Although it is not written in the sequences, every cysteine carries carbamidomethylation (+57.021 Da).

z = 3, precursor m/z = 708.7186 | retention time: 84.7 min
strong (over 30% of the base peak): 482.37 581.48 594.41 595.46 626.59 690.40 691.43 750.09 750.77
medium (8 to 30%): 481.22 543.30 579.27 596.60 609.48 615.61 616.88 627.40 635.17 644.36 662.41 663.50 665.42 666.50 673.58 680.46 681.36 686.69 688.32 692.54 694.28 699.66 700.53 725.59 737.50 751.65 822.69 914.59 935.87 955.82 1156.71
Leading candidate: LNARPDLTLYELVPPEGAR [possible, 60%]
Observed mass: 2123.134 Da
Interpreted peaks: 579.27 = b10^2+, 609.48 = y16^3+ or y6-17, 626.59 = y6, 627.40 = y6 isotope, 691.43 = b12-18^2+, 725.59 = y7, 750.09 = b13^2+

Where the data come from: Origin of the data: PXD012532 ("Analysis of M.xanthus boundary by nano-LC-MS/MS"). Organism(s): Myxococcus xanthus DK 1622. Recorded for this sample: strain: DK1622; material: colony cells from interaction zone; medium: CTT agar (1.5%); pairing: wild type with wild type (non-boundary); genotype: wild type. The proteins had been digested by trypsin. Which instrument and fragmentation? LTQ Orbitrap Velos and CID. The fragment scans are low resolution (about ±0.5 m/z).